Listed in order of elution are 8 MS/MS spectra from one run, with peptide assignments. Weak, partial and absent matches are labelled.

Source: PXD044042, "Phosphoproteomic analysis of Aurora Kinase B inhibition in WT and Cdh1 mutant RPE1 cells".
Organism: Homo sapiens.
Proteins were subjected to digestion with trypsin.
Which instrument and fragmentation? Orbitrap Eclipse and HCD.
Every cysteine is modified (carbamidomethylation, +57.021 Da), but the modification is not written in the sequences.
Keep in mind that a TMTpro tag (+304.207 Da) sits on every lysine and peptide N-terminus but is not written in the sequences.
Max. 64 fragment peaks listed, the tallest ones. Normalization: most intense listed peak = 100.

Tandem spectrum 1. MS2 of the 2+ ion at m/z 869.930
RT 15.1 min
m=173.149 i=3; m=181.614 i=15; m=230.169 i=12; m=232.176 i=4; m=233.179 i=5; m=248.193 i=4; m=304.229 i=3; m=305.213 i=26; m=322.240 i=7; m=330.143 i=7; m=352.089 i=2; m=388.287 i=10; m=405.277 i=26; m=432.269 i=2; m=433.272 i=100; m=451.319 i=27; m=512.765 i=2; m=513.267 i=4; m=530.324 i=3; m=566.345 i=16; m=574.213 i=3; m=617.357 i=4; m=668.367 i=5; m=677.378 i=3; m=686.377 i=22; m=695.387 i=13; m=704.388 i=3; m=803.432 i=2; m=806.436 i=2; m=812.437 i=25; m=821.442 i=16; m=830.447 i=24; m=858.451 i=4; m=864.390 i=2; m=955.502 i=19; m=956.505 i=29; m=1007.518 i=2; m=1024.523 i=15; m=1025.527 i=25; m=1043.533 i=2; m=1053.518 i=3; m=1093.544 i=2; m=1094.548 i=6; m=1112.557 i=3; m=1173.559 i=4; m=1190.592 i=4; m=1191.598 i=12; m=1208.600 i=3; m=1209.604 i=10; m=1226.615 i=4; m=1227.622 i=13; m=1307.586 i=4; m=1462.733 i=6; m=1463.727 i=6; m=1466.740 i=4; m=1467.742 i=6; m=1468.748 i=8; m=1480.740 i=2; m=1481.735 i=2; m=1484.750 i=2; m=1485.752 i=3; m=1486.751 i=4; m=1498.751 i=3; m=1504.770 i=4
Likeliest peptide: QPSS(ph)PYEDK
Estimated confidence: confident, 99%
Not ruled out: -
Source protein: Serine/arginine repetitive matrix protein 2 (SRRM2, Q9UQ35)
Annotation: 433.272 = b1, 451.319 = y1, 405.277 = a1, 305.213 = tag ion, 686.377 = b4-H3PO4, 955.502 = y5, 566.345 = y2, 1024.523 = y6-H3PO4, 695.387 = y3, 617.357 = b3, 858.451 = y4, 530.324 = b2, 677.378 = y3-H2O, 1208.600 = y8-H3PO4, 352.089 = internal PSS(ph), 512.765 = y6-H3PO4²⁺

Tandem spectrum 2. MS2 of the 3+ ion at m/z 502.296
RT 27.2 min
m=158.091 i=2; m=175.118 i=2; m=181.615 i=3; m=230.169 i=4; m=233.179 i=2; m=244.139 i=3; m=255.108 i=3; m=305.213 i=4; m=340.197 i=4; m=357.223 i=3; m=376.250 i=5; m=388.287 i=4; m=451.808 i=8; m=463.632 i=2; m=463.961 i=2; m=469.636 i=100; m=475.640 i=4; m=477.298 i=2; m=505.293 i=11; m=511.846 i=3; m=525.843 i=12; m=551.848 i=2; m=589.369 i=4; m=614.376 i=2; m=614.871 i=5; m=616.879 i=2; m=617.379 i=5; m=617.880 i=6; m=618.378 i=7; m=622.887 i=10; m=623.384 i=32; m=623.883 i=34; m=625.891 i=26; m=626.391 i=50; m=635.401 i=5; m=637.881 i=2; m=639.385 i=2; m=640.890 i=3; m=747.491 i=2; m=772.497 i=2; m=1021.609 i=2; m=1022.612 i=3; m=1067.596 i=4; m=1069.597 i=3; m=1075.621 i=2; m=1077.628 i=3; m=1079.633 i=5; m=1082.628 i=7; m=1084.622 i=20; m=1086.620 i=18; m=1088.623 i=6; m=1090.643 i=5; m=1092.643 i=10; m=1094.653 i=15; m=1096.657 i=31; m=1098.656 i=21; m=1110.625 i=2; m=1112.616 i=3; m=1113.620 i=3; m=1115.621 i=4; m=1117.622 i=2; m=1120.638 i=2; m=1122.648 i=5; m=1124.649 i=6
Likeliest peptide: AELKLS(ph)R
Estimated confidence: fairly confident, 90%
Not ruled out: -
Source protein: Ankyrin repeat and SAM domain-containing protein 1A (ANKS1A, Q92625)
Annotation: 469.636 = precursor-H3PO4³⁺, 525.843 = b4²⁺, 505.293 = b2, 451.808 = y5-H3PO4²⁺, 618.378 = b3, 376.250 = b1, 305.213 = tag ion, 357.223 = y3-H3PO4, 244.139 = y2-H3PO4, 175.118 = y1, 477.298 = a2, 158.091 = y1-NH3

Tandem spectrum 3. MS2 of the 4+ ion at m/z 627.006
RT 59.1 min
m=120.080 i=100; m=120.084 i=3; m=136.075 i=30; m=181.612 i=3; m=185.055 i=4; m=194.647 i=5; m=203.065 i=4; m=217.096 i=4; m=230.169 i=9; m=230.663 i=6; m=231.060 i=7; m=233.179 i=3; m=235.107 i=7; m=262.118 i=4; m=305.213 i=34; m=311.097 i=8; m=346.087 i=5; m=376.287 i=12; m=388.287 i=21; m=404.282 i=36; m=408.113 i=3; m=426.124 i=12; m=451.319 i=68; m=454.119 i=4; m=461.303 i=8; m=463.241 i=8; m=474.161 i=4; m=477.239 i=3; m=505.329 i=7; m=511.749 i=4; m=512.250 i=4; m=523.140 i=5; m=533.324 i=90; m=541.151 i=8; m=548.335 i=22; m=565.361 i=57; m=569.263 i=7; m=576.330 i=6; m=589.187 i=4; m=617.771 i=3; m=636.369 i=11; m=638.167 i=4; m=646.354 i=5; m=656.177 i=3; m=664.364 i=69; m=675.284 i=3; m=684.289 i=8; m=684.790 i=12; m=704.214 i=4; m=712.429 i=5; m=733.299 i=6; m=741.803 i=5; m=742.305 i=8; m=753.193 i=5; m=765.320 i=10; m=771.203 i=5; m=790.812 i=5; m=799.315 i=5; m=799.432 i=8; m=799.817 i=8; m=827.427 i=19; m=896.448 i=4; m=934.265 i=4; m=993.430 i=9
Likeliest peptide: VEMYS(ph)GS(ph)DDDDDFNK
Estimated confidence: confident, 99%
Not ruled out: -
Source protein: Eukaryotic translation initiation factor 5B (EIF5B, O60841)
Annotation: 120.080 = immonium F, 533.324 = b2, 664.364 = b3, 451.319 = y1, 565.361 = y2, 404.282 = b1, 305.213 = tag ion, 136.075 = immonium Y, 548.335 = y2-NH3, 827.427 = b4, 376.287 = a1, 636.369 = a3, 799.432 = a4, 505.329 = a2, 231.060 = internal DD, 712.429 = y3, 790.812 = y11-H3PO4²⁺, 646.354 = b3-H2O, 346.087 = internal DDD, 896.448 = b5-H3PO4, 262.118 = internal FN, 203.065 = internal DD-CO

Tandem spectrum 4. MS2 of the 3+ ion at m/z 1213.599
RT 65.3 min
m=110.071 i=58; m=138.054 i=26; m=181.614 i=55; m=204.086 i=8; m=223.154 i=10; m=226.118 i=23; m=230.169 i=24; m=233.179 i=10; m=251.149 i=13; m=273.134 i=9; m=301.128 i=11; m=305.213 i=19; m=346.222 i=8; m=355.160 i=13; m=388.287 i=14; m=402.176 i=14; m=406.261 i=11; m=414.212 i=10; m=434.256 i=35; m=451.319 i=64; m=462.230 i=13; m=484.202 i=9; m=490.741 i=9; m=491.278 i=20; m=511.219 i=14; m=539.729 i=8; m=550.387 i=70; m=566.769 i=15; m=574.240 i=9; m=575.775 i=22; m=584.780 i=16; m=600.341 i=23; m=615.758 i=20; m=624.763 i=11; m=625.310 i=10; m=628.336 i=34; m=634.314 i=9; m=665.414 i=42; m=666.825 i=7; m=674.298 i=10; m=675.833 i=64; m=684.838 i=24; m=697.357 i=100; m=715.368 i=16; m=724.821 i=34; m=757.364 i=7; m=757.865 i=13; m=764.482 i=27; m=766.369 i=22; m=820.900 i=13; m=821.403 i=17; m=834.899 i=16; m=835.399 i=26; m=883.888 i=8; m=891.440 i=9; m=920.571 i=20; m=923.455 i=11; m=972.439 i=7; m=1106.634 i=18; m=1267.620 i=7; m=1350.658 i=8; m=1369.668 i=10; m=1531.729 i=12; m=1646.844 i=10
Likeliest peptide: EGHS(ph)PEGSTVTYHLLGPQEEGEGVVDVK
Estimated confidence: fairly confident, 95%
Not ruled out: -
Source protein: Peroxisomal membrane protein PEX14 (PEX14, O75381)
Annotation: 697.357 = b4-H3PO4, 550.387 = y2, 451.319 = y1, 110.071 = immonium H, 665.414 = y3, 434.256 = b1, 724.821 = b11-H2O²⁺, 628.336 = b3, 764.482 = y4, 835.399 = b13-H3PO4²⁺ M+1, 684.838 = b11-H3PO4²⁺, 226.118 = internal PQ, 600.341 = a3, 766.369 = b12-H3PO4²⁺, 491.278 = b2, 920.571 = y6, 305.213 = tag ion, 1106.634 = y8, 834.899 = b13-H3PO4²⁺, 584.780 = b9-H3PO4²⁺, 402.176 = internal TYH, 511.219 = b6²⁺, 355.160 = internal PQE, 462.230 = b6-H3PO4²⁺, 251.149 = internal HL, 1531.729 = b12-H3PO4, 301.128 = internal YH, 624.763 = b9-H2O²⁺, 923.455 = b6-H3PO4, 406.261 = a1, 1646.844 = y13, 674.298 = b10-H2O²⁺, 414.212 = internal YHL, 223.154 = internal HL-CO, 273.134 = internal YH-CO, 891.440 = b14-H3PO4²⁺, 490.741 = b7-H3PO4²⁺, 574.240 = b8-H2O²⁺, 484.202 = internal PQEE, 634.314 = b10-H3PO4²⁺, 883.888 = b13²⁺, 539.729 = b7²⁺, 1267.620 = b10-H3PO4

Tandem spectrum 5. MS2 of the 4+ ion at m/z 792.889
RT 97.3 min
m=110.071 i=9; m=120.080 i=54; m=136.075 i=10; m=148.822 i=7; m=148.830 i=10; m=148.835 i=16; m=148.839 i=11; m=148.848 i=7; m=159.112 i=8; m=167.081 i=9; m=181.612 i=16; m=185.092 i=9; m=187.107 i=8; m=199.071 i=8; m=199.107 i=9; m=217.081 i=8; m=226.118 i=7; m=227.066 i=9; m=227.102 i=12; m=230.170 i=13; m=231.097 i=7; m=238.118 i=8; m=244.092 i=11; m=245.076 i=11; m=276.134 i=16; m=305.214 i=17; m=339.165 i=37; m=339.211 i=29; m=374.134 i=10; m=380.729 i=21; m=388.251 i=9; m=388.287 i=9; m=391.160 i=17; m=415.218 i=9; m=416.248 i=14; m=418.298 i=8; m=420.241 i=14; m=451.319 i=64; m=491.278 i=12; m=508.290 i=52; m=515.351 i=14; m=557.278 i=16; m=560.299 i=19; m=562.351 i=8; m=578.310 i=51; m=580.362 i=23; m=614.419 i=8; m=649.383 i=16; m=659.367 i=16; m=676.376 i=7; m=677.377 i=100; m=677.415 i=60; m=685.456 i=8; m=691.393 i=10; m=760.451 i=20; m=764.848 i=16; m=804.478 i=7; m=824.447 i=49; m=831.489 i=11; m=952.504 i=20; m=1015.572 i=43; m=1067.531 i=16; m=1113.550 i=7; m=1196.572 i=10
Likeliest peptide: DASVFQDESNMSVLDIPSAT(ph)PEK
Estimated confidence: confident, 99%
Not ruled out: -
Source protein: Transcription initiation factor TFIID subunit 1 (TAF1, P21675)
Annotation: 677.377 = b4, 451.319 = y1, 677.415 = y3, 120.080 = immonium F, 508.290 = y7-H3PO4²⁺, 578.310 = b3, 824.447 = b5, 1015.572 = y7-H3PO4, 339.211 = y3²⁺, 580.362 = y2, 380.729 = y4-H3PO4²⁺, 760.451 = y4-H3PO4, 952.504 = b6, 560.299 = b3-H2O, 305.214 = tag ion, 391.160 = internal FQD, 276.134 = internal FQ, 649.383 = a4, 659.367 = b4-H2O, 1067.531 = b7, 557.278 = y7²⁺, 416.248 = y5-H3PO4²⁺, 420.241 = b1, 491.278 = b2, 227.102 = internal PE, 245.076 = internal DE, 831.489 = y5-H3PO4, 244.092 = internal QD, 1196.572 = b8, 199.107 = internal PE-CO, 167.081 = internal PS-H2O, 185.092 = internal PS, 415.218 = internal SVLD, 227.066 = internal DE-H2O, 159.112 = internal SV-CO, 562.351 = y2-H2O, 187.107 = internal SV, 217.081 = internal ES, 199.071 = internal ES-H2O, 1113.550 = y7

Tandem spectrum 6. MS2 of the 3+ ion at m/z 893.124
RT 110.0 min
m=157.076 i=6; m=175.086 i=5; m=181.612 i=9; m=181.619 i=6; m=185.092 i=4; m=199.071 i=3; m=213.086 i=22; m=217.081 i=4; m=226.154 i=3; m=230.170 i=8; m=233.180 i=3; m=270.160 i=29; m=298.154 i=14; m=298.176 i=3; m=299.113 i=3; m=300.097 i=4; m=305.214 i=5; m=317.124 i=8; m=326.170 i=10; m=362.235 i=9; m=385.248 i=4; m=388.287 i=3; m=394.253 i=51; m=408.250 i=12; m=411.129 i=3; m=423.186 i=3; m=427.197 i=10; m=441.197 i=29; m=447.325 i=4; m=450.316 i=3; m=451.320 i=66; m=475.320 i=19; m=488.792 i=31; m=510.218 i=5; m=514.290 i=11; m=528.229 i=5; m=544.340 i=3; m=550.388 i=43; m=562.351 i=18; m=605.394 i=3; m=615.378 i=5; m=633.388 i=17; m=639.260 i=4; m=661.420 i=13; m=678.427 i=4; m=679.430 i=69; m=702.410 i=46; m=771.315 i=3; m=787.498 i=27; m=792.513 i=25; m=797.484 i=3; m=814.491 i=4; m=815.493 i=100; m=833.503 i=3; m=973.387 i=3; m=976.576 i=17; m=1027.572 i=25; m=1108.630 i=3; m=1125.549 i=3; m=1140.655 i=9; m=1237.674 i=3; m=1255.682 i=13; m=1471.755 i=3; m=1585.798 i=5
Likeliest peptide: not identified

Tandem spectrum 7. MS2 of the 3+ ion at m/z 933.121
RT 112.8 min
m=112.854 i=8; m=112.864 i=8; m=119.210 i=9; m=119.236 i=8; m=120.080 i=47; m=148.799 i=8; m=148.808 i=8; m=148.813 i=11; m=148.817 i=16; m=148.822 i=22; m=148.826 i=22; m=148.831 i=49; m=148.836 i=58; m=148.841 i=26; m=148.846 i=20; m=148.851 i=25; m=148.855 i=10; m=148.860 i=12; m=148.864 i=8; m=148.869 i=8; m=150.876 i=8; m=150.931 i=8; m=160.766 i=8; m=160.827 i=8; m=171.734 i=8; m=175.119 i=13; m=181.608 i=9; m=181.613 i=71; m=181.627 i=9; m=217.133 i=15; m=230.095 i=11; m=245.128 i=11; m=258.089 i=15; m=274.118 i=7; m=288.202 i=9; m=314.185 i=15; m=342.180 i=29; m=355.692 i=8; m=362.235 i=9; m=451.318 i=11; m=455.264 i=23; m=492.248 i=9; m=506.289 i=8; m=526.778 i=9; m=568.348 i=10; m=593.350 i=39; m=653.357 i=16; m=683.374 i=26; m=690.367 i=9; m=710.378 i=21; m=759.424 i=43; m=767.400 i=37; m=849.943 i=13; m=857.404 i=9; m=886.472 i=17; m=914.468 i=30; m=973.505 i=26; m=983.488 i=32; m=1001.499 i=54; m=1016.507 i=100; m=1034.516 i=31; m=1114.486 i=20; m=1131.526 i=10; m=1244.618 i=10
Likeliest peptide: GSGFGGFSPPFLLDPCPS(ph)PAHIR
Estimated confidence: confident, 99%
Not ruled out: -
Source protein: Semaphorin-4F (SEMA4F, O95754)
Annotation: 1016.507 = y9-H3PO4, 1001.499 = b8, 120.080 = immonium F, 759.424 = y7-H3PO4, 593.350 = y5, 767.400 = b6, 983.488 = b8-H2O, 914.468 = b7, 342.180 = internal PPF, 683.374 = internal PPFLLD, 973.505 = a8, 455.264 = internal PPFL, 710.378 = b5, 1114.486 = y9, 886.472 = a7, 653.357 = b4, 217.133 = internal PF-CO, 258.089 = internal PC, 175.119 = y1, 849.943 = y15-H3PO4²⁺, 245.128 = internal PF, 230.095 = internal PC-CO, 568.348 = internal PPFLL, 1244.618 = y11-H3PO4, 1131.526 = y10-H3PO4, 362.235 = b1, 288.202 = y2, 857.404 = y7, 506.289 = b3

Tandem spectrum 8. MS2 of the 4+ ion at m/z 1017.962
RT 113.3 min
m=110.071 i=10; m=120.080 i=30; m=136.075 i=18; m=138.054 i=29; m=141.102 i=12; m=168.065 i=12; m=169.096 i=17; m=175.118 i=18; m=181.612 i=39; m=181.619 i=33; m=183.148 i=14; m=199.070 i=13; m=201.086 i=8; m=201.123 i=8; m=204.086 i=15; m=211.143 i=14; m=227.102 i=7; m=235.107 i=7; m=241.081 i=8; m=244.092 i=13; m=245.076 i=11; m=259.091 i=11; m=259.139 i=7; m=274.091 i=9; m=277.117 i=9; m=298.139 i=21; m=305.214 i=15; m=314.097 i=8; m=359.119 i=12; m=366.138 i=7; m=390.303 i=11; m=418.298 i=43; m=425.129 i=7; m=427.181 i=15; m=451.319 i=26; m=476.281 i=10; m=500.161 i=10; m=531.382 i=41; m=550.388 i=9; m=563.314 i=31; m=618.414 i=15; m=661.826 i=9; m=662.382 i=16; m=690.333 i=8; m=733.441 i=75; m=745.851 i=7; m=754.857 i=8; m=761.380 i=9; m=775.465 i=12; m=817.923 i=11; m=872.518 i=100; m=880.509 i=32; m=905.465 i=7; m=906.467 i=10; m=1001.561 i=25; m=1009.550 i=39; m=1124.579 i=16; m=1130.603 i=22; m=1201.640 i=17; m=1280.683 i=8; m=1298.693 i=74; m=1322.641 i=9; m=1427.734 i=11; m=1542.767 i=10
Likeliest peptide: LISDFEDT(ph)DGEGGAYTDNELDEPAEEPLVSSITR
Estimated confidence: confident, 98%
Not ruled out: -
Source protein: Tight junction protein 2 (TJP2, Q9UDY2)
Annotation: 872.518 = y8, 733.441 = b4, 1298.693 = y12, 418.298 = b1, 531.382 = b2, 1009.550 = b6, 880.509 = b5, 563.314 = y5, 120.080 = immonium F, 1001.561 = y9, 1130.603 = y10, 298.139 = internal EPA, 136.075 = immonium Y, 175.118 = y1, 1201.640 = y11, 169.096 = internal PA, 1124.579 = b7, 662.382 = y6, 305.214 = tag ion, 618.414 = b3, 427.181 = internal EPAE, 211.143 = internal PL, 183.148 = internal PL-CO, 244.092 = internal NE, 141.102 = internal PA-CO, 359.119 = internal DNE, 775.465 = y7, 259.091 = internal EE, 245.076 = internal ED, 390.303 = a1, 1427.734 = y13, 476.281 = y4, 1542.767 = y14, 1322.641 = b9-H3PO4, 277.117 = internal FE, 1280.683 = y12-H2O, 201.123 = internal IS, 241.081 = internal EE-H2O, 201.086 = internal AE, 259.139 = y2-NH3, 227.102 = internal EP, 235.107 = internal AY